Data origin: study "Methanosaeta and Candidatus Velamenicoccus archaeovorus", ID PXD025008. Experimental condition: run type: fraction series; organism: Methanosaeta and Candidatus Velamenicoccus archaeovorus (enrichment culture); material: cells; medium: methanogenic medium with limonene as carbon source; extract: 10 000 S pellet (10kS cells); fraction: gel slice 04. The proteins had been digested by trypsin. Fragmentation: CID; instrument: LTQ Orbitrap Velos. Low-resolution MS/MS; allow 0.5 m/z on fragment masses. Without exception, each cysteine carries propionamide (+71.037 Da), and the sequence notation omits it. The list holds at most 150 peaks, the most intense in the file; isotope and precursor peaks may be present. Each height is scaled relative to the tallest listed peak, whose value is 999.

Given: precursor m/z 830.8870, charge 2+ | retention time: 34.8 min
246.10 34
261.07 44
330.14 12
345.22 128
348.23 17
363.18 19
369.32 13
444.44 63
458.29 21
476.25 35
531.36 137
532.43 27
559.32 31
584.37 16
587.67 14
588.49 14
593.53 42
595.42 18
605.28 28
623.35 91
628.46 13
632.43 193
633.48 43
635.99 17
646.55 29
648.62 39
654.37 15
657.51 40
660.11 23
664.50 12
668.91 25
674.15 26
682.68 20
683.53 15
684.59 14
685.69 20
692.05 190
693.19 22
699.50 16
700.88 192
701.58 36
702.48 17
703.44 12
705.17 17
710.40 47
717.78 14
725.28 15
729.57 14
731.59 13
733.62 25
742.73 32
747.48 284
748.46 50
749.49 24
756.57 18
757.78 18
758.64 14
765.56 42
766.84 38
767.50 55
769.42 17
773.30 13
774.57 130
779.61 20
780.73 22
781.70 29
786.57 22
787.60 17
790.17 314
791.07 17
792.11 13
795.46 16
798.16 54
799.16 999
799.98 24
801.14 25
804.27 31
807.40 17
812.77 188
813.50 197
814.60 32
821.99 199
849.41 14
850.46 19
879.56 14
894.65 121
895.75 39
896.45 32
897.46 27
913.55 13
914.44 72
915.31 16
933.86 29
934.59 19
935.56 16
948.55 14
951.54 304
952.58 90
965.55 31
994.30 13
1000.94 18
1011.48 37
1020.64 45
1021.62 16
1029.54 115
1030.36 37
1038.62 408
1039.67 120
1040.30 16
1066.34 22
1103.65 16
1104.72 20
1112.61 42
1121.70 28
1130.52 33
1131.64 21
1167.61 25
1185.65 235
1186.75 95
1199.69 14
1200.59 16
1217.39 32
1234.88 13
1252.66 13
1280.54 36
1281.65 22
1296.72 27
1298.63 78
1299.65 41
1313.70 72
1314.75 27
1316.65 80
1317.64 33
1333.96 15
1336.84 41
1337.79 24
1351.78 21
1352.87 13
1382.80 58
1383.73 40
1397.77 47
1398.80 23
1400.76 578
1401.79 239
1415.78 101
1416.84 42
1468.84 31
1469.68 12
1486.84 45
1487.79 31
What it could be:
  IM(ox)SQM(ox)SGFDTSVVAR	very strong
Modified residues: oxidation on M2 and oxidation on M5
Formula: C68H113N19O25S2
Calculated monoisotopic mass: 1659.7596 Da
Precursor mass error: -0.1 ppm
Measured neutral mass: 1659.759 Da
Peaks accounted for: 345.22 [y3], 444.44 [y4], 458.29 [b4-H2O], 531.36 [y5], 532.43 [y5+i], 605.28 [b5-H2O], 623.35 [b5], 632.43 [y6], 633.48 [y6+i], 692.05 [y13-H2O²⁺], 700.88 [y13²⁺], 710.40 [b6], 747.48 [y7], 748.46 [y7+i], 767.50 [b7], 774.57 [y14²⁺], 821.99 [precursor-H2O²⁺], 894.65 [y8], 895.75 [y8+i], 896.45 [b8-H2O], 914.44 [b8], 915.31 [b8+i], 951.54 [y9], 952.58 [y9+i], 1011.48 [b9-H2O], 1020.64 [y10-H2O], 1029.54 [b9], 1030.36 [b9+i], 1038.62 [y10], 1039.67 [y10+i], 1112.61 [b10-H2O], 1130.52 [b10], 1131.64 [b10+i], 1167.61 [y11-H2O], 1185.65 [y11], 1186.75 [y11+i], 1296.72 [y12-NH3], 1298.63 [b12-H2O], 1313.70 [y12], 1314.75 [y12+i], 1316.65 [b12], 1317.64 [b12+i], 1382.80 [y13-H2O], 1397.77 [b13-H2O], 1400.76 [y13], 1401.79 [y13+i], 1415.78 [b13], 1416.84 [b13+i], 1486.84 [b14], 1487.79 [b14+i]